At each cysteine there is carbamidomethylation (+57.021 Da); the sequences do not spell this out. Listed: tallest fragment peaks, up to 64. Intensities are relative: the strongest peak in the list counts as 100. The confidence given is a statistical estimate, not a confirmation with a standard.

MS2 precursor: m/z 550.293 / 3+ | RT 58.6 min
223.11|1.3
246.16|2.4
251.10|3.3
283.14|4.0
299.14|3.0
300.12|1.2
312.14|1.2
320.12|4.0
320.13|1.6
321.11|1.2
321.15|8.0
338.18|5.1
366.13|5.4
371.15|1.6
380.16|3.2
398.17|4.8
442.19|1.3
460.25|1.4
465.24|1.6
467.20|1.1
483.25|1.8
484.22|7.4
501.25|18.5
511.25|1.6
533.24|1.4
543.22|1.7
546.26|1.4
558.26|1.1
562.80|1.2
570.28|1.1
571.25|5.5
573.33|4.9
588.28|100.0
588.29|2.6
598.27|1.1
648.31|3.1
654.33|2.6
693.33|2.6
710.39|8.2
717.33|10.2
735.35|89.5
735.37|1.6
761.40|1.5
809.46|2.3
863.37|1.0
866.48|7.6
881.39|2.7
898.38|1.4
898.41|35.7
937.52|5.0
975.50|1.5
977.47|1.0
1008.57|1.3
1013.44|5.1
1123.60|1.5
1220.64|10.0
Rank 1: VIESPDAAGVHIVDAR
How sure: 90%
Elemental formula: C71H117N21O24; Share of listed intensity explained: 12%; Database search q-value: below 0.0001; Protein match: Probable 3-mercaptopyruvate sulfurtransferase (tum1, Q9USJ1); Protein's organism: Schizosaccharomyces pombe; Stretches of unproven order: V1-E3, V13-D14, A15-R16
Fragment matches:
223.11|1.3 unknown
246.16|2.4 y2
251.10|3.3 unknown
283.14|4.0 unknown
299.14|3.0 unknown
300.12|1.2 unknown
312.14|1.2 unknown
320.12|4.0 unknown
320.13|1.6 unknown
321.11|1.2 unknown
321.15|8.0 unknown
338.18|5.1 unknown
366.13|5.4 unknown
371.15|1.6 unknown
380.16|3.2 unknown
398.17|4.8 unknown
442.19|1.3 unknown
460.25|1.4 y4
465.24|1.6 unknown
467.20|1.1 unknown
483.25|1.8 unknown
484.22|7.4 unknown
501.25|18.5 unknown
511.25|1.6 unknown
533.24|1.4 unknown
543.22|1.7 unknown
546.26|1.4 unknown
558.26|1.1 unknown
562.80|1.2 unknown
570.28|1.1 unknown
571.25|5.5 unknown
573.33|4.9 y5
588.28|100.0 unknown
588.29|2.6 unknown
598.27|1.1 unknown
648.31|3.1 unknown
654.33|2.6 y13++
693.33|2.6 unknown
710.39|8.2 y6
717.33|10.2 unknown
735.35|89.5 unknown
735.37|1.6 unknown
761.40|1.5 unknown
809.46|2.3 y7
863.37|1.0 unknown
866.48|7.6 y8
881.39|2.7 unknown
898.38|1.4 unknown
898.41|35.7 unknown
937.52|5.0 y9
975.50|1.5 unknown
977.47|1.0 unknown
1008.57|1.3 y10
1013.44|5.1 unknown
1123.60|1.5 y11
1220.64|10.0 y12
Apparently also in the isolation window: SDYFSYYR/2 at m/z 550.74, with 338.18 [y2], 366.13 [b3], 501.25 [y3], 588.28 [y4], 735.35 [y5], 898.41 [y6], 1013.44 [y7]

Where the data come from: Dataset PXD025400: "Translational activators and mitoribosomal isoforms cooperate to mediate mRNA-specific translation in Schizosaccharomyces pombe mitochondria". Organism(s): Schizosaccharomyces pombe 927. The sample: material: mitochondria; extract: anti-cMyc immunoprecipitate. The peptides result from digestion with trypsin. The instrument in this experiment was timsTOF Pro.